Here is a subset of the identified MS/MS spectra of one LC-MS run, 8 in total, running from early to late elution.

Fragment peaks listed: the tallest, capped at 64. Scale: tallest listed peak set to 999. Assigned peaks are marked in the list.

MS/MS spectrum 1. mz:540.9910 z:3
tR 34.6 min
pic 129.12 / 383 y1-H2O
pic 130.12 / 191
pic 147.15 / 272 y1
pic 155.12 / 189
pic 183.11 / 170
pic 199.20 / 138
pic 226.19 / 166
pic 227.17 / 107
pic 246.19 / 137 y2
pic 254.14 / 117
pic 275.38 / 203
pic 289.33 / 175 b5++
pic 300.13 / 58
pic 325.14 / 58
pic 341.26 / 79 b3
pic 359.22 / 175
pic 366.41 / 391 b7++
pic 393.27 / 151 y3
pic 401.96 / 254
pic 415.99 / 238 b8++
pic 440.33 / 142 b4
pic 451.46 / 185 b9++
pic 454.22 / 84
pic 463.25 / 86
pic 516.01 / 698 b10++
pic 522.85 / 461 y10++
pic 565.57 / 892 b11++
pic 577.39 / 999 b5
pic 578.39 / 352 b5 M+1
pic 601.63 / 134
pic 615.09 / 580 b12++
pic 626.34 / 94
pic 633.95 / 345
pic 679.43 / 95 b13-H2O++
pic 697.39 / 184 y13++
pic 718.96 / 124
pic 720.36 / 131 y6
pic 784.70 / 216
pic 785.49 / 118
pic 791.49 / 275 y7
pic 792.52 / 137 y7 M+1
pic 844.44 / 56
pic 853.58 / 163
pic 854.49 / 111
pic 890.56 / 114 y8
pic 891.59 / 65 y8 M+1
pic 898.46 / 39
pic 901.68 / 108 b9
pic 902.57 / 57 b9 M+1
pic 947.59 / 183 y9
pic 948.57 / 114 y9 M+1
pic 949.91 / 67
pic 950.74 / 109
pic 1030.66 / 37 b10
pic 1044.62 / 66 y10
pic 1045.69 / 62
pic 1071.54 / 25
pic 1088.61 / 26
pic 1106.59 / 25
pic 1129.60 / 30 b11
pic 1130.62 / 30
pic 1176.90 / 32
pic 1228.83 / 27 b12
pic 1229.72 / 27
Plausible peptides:
1. ARLVHPGVAEVVFVK, probability 99%
Mass error: +0.0 ppm | Cleavages seen: 13 of 14

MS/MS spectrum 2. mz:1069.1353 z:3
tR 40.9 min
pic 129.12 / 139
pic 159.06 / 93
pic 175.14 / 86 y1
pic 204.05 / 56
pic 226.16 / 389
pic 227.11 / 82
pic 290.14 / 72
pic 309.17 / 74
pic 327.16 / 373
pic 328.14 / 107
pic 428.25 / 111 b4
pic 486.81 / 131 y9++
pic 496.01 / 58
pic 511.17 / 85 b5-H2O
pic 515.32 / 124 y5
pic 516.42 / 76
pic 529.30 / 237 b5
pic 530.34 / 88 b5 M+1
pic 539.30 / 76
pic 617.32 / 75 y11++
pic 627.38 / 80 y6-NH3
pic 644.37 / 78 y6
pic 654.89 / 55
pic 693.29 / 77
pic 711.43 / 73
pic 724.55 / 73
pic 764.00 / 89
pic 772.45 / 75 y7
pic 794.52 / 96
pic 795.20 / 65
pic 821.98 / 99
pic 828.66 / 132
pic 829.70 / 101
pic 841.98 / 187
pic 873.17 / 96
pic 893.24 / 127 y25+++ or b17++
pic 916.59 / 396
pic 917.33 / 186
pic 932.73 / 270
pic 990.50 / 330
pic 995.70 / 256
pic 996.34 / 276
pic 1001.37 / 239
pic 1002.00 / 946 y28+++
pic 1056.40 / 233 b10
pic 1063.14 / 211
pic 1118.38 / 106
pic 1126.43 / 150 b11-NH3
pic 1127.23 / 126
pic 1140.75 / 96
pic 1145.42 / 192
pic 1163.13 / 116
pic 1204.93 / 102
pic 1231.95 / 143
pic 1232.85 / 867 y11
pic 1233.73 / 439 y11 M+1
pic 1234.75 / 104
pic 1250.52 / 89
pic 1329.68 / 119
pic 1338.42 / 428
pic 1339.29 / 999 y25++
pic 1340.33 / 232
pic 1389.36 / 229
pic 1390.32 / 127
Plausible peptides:
1. SDPQTPDPDCSDSICSHSTPYSLKEPVSGR, probability 90%
Mass error: -4.2 ppm | Cleavages seen: 10 of 29

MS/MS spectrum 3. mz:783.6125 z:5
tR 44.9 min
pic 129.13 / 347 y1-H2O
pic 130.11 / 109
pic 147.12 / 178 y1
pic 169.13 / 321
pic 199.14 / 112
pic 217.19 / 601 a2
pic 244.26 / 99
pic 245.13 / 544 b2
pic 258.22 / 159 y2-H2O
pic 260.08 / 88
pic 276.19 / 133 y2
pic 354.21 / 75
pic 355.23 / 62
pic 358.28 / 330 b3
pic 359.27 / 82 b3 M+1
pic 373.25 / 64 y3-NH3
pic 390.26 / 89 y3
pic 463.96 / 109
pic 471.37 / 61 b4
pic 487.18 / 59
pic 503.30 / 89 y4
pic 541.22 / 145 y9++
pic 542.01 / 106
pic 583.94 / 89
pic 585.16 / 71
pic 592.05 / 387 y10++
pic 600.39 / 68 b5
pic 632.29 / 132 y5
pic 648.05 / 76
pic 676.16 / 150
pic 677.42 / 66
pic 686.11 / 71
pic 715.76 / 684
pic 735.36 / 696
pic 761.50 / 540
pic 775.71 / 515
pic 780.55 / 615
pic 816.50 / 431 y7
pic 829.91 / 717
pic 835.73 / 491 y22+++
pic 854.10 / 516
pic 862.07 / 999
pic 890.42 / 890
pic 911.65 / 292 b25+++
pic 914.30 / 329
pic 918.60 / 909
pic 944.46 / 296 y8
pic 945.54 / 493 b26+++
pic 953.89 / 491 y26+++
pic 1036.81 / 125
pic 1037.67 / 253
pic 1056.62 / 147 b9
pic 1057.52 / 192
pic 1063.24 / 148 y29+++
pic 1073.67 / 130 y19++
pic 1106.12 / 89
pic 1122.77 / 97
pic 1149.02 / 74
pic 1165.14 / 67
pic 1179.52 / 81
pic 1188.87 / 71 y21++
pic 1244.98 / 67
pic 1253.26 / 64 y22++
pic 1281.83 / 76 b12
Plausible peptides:
1. LMLLEKDVNPGAKEETPGQRPVVTETHQLAELNEK, probability 99%
Mass error: +0.2 ppm | Cleavages seen: 19 of 34

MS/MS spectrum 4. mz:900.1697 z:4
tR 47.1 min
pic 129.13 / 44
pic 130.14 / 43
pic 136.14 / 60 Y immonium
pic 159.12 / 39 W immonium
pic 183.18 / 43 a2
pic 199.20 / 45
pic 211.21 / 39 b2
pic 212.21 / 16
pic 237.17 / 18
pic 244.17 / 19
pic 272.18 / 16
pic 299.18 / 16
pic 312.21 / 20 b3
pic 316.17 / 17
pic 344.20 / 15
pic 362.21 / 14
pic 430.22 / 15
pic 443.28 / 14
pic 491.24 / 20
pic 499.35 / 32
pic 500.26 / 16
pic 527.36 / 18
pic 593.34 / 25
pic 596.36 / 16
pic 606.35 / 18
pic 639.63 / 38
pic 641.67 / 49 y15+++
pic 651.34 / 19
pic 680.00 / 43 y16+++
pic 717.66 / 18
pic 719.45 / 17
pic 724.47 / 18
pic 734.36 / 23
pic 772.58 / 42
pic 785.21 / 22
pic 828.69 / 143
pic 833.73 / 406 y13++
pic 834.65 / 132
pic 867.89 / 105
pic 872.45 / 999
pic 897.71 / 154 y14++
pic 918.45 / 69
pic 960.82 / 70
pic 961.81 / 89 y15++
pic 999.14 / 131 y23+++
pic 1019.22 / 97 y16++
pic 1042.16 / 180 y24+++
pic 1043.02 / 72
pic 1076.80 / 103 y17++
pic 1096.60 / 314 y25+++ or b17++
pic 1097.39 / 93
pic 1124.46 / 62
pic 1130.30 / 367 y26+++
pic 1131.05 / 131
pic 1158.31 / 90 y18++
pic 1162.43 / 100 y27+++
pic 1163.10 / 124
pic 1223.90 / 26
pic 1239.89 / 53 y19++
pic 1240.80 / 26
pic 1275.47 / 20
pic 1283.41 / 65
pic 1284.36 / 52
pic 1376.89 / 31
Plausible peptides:
1. IPTYEDQWSYYDDKQPYQPRPFENQHPR, probability 99%
Mass error: +3.1 ppm | Cleavages seen: 12 of 27

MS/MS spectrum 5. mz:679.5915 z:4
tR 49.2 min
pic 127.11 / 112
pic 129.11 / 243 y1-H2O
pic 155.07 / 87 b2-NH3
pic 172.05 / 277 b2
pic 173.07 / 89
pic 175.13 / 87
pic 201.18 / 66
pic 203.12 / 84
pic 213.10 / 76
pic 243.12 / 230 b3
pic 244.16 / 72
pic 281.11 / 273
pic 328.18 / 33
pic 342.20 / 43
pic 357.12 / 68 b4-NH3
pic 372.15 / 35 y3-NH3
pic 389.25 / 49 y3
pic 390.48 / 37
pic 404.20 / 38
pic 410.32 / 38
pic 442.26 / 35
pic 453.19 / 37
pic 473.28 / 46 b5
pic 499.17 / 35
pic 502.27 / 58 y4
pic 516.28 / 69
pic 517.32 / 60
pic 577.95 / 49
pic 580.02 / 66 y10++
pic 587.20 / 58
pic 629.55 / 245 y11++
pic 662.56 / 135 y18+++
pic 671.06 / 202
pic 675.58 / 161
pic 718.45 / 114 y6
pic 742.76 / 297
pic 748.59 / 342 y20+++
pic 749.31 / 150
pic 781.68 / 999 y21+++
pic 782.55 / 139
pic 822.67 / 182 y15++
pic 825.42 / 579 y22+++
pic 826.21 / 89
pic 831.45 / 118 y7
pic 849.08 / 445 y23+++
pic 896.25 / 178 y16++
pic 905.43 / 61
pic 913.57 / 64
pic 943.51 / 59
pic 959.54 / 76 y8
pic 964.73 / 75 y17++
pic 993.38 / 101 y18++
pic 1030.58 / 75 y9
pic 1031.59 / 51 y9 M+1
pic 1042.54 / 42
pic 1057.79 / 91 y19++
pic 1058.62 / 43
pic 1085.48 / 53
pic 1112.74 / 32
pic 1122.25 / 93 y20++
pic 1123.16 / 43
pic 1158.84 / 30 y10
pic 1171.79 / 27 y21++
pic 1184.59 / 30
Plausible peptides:
1. GNAMVEEGHFAAEDVKAKLSELNQK, probability 99%
Mass error: +1.3 ppm | Cleavages seen: 17 of 24

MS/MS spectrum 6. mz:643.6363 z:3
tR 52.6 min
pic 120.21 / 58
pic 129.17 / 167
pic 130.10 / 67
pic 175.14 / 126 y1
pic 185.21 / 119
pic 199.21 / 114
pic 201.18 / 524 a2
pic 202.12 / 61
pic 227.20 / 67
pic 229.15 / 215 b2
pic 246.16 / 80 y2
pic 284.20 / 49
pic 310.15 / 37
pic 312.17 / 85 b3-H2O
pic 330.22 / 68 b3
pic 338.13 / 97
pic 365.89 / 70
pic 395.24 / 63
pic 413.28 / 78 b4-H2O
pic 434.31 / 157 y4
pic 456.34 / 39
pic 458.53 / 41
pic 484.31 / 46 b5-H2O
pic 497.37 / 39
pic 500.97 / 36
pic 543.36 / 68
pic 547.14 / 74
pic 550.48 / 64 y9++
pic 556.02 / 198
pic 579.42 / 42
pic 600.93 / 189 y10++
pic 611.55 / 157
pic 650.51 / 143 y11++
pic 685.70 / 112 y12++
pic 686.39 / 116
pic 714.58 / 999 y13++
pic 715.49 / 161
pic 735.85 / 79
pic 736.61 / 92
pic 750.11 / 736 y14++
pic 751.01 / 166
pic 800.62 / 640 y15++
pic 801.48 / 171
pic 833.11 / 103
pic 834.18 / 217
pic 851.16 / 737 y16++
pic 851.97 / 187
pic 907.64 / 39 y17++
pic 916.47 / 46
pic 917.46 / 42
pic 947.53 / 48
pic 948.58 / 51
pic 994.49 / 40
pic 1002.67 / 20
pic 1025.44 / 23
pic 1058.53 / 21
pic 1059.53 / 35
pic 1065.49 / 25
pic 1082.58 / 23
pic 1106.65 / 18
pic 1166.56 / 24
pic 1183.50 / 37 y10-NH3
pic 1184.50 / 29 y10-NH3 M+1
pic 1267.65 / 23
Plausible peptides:
1. DLTTAGAVTQCYRDMGAR, probability 99%
Mass error: -0.5 ppm | Cleavages seen: 12 of 17

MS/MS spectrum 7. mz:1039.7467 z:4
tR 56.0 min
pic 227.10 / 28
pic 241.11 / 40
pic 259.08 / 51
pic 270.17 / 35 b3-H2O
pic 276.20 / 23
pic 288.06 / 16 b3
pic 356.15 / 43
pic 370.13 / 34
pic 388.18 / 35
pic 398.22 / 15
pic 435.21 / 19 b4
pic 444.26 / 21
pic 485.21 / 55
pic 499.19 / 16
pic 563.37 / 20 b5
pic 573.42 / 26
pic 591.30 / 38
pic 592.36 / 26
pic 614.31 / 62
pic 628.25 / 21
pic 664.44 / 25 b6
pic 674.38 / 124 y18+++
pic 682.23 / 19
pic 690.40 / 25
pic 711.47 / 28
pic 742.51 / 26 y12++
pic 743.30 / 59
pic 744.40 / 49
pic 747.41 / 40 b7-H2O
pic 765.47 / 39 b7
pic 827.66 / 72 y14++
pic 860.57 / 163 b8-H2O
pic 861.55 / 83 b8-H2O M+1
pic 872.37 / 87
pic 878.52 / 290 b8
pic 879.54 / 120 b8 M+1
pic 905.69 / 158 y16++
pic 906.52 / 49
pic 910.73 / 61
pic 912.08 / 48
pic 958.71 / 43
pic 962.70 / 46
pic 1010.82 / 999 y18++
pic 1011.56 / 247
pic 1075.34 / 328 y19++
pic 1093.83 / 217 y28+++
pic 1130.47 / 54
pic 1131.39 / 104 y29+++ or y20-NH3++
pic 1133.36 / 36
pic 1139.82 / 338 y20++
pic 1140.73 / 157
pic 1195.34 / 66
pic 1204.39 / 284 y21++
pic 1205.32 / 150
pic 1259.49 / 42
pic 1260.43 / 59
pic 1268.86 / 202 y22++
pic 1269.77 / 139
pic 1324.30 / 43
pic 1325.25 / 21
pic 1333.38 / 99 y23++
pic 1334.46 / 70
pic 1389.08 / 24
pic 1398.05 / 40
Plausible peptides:
1. STVFKTTIPEEEEEEEEEPIGVAVEEERFHQQGAPR, probability 90%
Mass error: +0.5 ppm | Cleavages seen: 15 of 35

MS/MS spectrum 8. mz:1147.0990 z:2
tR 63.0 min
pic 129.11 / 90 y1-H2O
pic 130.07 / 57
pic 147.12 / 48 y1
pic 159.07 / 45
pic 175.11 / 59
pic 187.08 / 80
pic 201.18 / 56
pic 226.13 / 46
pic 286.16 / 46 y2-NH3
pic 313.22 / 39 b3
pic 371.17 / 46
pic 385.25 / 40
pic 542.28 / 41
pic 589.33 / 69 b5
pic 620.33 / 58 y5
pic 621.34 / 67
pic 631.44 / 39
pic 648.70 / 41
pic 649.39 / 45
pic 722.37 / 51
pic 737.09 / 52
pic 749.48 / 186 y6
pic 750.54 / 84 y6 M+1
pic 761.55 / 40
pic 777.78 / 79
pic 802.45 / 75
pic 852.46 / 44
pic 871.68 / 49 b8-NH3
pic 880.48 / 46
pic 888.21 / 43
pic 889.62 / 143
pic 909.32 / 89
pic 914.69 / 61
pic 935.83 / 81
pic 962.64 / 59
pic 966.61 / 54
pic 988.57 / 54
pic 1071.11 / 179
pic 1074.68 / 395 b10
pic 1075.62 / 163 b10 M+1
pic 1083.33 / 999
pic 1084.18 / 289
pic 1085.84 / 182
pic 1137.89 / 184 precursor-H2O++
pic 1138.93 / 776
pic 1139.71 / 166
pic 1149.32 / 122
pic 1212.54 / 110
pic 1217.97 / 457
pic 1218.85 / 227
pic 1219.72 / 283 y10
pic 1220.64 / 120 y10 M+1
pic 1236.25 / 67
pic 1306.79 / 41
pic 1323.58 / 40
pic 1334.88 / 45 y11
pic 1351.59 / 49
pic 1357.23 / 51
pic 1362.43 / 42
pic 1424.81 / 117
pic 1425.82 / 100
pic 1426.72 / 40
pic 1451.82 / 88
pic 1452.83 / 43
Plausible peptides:
1. GRVFEVSLADLQNDEVAFRK, probability 90%
Mass error: -1.2 ppm | Cleavages seen: 7 of 19

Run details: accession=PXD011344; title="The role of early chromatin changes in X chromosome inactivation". Organism: Mus musculus. Nuclear extracts, anti-FLAG M2 magnetic bead IP, on-bead trypsin/LysC digestion, C18 StageTip desalting; nano-LC on 50 cm C18 column, 100 min gradient, Orbitrap Fusion with HCD fragmentation and ion trap MS2; label-free quantification. Sample details: strain: TX1072 female embryonic stem cell line or derived clone; material: embryonic stem cell nuclear extract; extract: anti-FLAG immunoprecipitation, on-bead digest. enzyme=trypsin. MS instrument: Orbitrap Fusion | fragmentation: HCD. Fragments were measured at unit resolution, so match them within 0.5 m/z.